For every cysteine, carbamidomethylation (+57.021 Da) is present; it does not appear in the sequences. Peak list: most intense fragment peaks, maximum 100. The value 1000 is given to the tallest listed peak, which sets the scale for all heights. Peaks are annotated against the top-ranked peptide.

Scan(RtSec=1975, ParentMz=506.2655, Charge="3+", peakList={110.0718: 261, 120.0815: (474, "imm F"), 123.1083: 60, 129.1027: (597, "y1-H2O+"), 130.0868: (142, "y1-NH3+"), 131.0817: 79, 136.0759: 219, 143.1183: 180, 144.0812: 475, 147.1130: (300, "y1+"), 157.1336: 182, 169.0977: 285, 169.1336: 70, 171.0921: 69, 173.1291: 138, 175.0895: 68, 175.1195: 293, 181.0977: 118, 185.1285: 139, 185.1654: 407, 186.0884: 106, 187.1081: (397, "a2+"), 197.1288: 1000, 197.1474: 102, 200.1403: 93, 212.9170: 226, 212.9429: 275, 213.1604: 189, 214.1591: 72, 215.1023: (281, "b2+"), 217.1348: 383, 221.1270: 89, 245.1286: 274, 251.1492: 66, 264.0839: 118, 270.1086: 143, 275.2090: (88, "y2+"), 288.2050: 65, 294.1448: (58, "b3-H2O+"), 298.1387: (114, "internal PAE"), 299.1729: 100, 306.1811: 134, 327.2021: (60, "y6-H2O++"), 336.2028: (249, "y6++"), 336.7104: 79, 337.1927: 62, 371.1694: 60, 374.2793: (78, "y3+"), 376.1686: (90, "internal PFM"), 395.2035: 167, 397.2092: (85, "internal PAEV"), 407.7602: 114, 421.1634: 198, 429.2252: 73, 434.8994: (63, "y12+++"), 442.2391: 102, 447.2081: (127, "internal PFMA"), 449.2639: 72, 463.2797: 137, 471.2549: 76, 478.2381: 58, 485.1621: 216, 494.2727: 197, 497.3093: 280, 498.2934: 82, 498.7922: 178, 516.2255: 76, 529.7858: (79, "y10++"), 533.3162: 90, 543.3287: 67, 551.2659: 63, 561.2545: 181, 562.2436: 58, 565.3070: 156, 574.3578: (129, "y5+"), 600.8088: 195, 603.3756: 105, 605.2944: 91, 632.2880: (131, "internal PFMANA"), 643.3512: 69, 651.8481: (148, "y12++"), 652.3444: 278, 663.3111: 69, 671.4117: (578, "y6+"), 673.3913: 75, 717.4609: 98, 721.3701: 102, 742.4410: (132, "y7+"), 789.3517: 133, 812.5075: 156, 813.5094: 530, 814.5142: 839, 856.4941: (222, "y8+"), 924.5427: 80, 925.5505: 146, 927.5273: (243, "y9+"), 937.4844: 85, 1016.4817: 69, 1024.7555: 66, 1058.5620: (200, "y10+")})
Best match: VDPFMANAPAEVKK, 0.99
Molecular formula: C68H109N17O20S
Precursor error: -0.6 ppm
Share of listed intensity explained: 29%
Protein: Translationally-controlled tumor protein homolog (tpt1, Q9DGK4)
Position in protein: 110-123
Species: Danio rerio
Observed mass: 1515.775 Da

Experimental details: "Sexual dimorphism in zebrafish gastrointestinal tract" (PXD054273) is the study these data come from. This one is from Danio rerio. Digestion: trypsin. Instrument used: Q Exactive HF. Fragmentation used: HCD.